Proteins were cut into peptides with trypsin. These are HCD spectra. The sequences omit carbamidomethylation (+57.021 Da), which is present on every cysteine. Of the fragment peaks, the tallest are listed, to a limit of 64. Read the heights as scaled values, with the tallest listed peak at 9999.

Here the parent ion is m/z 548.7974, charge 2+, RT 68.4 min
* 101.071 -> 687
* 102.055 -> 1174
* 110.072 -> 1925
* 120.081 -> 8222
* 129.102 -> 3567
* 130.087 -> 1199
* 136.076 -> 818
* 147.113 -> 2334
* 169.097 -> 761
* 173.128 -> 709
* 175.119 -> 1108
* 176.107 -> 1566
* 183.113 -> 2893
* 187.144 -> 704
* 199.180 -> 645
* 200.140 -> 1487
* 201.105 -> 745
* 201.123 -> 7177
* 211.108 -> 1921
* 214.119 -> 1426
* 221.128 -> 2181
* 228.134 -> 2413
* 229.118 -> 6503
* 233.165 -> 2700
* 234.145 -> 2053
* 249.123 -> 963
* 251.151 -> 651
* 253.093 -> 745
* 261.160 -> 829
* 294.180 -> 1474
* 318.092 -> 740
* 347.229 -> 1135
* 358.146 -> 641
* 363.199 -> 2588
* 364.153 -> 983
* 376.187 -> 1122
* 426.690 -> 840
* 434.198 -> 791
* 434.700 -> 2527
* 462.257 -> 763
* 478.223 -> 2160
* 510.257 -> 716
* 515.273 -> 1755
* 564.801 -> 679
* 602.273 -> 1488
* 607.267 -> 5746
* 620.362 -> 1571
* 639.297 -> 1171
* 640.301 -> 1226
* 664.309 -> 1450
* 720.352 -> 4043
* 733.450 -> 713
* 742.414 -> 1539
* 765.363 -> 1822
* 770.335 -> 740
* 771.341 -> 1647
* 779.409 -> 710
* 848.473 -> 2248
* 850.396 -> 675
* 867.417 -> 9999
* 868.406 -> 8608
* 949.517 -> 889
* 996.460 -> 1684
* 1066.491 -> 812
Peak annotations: imm F 120.08, y1-H2O 129.10, y1-NH3 130.09, y1 147.11, a2 221.13, b2 249.12, y3 347.23, b3 364.15, y6 620.36, y7 733.45, y8 848.47, y9 949.52
Ranking:
1) FTDIATTSLK (prob. 99%)
Modified residues: none | Elemental formula: C49H81N11O17 | Precursor mass error: -0.9 ppm | Explained intensity: 20% | Backbone bonds with an ion: 6 of 9 | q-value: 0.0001 | Measured neutral mass: 1095.580 Da | Residues the ladder does not order: A5-T7, S8-L9
Probably mixed in: VNLLHDSVTSDDISK, 3+, precursor 548.28. Ions: b2 214.12, y2 234.15, y4 462.26, y7 765.36, b7 779.41, y10 1066.49